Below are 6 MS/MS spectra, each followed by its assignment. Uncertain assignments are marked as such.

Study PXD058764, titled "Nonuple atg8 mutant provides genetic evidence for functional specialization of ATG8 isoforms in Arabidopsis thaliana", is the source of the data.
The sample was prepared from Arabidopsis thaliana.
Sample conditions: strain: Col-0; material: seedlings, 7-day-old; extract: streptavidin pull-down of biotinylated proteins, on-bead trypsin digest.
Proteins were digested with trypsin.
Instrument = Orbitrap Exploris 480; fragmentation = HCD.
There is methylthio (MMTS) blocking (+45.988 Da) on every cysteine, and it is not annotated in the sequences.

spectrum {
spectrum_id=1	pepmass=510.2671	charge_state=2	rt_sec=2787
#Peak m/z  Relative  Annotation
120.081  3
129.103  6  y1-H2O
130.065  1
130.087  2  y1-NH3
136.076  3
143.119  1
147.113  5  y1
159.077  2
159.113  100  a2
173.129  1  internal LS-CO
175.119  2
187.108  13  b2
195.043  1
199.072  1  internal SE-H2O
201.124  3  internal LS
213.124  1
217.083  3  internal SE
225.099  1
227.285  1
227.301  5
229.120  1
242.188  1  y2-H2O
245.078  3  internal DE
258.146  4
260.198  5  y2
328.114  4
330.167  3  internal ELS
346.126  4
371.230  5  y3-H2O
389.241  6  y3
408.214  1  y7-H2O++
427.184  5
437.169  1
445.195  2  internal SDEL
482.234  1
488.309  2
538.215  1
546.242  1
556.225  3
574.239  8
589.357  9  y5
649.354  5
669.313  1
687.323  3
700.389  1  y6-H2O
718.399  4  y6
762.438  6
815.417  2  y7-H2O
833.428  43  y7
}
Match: VSDELSELK
Confidence: probable, 95%
Mods: none | Monoisotopic mass: 1018.5183 Da

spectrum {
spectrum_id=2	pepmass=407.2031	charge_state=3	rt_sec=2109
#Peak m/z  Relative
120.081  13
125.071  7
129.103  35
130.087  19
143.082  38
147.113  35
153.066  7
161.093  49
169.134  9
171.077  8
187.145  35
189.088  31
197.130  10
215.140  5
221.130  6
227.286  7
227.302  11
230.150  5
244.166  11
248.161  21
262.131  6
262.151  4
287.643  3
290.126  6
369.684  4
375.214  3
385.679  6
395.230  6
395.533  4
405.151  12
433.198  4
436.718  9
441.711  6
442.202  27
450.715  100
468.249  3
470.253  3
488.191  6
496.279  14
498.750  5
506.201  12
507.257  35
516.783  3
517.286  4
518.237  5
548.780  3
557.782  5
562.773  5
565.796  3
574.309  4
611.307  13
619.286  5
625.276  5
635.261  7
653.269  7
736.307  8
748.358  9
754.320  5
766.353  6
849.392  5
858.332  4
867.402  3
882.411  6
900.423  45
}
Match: no peptide assigned

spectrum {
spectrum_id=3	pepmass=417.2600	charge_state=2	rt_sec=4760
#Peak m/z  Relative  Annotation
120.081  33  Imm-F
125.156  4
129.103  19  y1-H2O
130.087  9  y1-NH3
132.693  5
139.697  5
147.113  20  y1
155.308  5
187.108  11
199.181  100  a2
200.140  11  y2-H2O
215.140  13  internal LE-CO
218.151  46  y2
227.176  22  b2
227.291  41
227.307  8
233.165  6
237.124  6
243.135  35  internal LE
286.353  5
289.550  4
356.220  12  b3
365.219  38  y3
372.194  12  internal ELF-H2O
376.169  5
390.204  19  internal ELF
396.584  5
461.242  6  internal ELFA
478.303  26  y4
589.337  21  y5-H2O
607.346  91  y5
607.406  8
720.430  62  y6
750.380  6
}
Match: LLELFAK
Confidence: probable, 95%
Mods: none | Monoisotopic mass: 832.5058 Da

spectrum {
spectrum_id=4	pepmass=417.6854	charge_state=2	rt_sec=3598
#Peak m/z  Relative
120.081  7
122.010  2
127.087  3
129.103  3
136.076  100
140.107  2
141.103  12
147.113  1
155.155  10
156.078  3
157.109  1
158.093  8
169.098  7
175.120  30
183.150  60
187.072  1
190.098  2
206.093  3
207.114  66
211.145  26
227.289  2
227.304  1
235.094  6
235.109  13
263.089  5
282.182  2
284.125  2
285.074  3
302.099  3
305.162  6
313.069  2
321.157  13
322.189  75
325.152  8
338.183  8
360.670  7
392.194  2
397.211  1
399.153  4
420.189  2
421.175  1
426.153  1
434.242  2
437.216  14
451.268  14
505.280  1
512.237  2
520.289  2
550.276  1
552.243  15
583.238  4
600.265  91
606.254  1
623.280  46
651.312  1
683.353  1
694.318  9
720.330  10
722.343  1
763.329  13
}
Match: none found

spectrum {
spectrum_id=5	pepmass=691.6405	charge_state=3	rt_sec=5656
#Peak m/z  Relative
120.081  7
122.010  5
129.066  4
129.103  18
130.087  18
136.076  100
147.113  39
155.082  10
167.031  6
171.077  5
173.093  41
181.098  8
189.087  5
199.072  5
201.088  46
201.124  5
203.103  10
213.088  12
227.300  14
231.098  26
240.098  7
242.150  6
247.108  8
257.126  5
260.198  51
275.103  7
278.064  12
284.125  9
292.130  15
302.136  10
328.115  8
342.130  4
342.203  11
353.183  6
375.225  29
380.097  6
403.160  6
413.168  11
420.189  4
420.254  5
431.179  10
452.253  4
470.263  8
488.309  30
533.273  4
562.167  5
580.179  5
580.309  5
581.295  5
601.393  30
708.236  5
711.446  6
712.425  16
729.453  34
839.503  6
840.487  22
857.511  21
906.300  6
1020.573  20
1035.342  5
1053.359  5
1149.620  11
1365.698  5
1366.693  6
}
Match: no peptide assigned

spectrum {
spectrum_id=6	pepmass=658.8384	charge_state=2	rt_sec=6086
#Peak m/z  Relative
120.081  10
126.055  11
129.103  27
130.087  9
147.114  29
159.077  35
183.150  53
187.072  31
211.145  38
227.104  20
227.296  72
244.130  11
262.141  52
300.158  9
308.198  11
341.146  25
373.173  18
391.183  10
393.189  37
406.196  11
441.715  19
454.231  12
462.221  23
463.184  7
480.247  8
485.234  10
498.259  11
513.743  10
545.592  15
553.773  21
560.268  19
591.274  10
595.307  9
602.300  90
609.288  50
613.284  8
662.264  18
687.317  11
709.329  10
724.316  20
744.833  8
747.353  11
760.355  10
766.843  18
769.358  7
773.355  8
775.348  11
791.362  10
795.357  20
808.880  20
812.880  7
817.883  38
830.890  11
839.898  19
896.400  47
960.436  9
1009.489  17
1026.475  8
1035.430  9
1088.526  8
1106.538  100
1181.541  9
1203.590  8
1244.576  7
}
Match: none found